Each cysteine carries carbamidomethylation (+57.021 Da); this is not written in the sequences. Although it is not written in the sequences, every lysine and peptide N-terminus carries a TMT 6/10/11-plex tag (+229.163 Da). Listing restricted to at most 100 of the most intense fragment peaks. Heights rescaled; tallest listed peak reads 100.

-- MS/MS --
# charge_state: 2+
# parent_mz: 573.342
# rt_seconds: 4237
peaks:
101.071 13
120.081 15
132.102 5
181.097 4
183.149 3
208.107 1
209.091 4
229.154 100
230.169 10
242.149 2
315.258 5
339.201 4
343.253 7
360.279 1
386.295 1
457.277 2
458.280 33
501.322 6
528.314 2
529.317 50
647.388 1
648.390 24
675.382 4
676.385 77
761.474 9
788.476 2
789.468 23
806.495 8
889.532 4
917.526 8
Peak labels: y1+ +L (132.102); y2+ +P (229.154); b1+ +L (343.253); b2+ +D (458.280); b3+ +A (529.317); b4+ +F (676.385); b5+ +L (789.468); b6+ +Q (917.526); y3-H2O+ (339.201); a1+ (315.258); a3+ (501.322); a4+ (648.390); a5+ (761.474); a6+ (889.532); int(LQ) (242.149); imm(Q) (101.071); imm(F) (120.081); tag ion (230.169)
Assignment: LDAFLQPL, confident
Calculated mass: 1144.6695 Da
Protein: DNA mismatch repair protein Mlh1 (MLH1, P40692)
Species: Homo sapiens
Neutral mass: 1144.669 Da
Specificity: one end was not made by the enzyme
Residues whose order the peaks leave open: none

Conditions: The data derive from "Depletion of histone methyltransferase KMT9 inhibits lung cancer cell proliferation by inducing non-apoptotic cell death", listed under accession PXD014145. The analysed material came from Homo sapiens. Cells lysed in RapiGest/HEPES, reduced (DTT), alkylated (iodoacetamide), two-step trypsin digestion, iST desalting, TMT-10plex labelling, high-pH reversed-phase fractionation; nanoLC C18 on Q Exactive Plus, DDA top-10. Conditions of this sample: strain: A549; material: cells; time: 3 days after transfection; medium: DMEM with 10% fetal calf serum; mixed conditions: siControl and siKMT9alpha knock-down, 4 replicates each. Enzyme: trypsin. Fragmentation was done with HCD.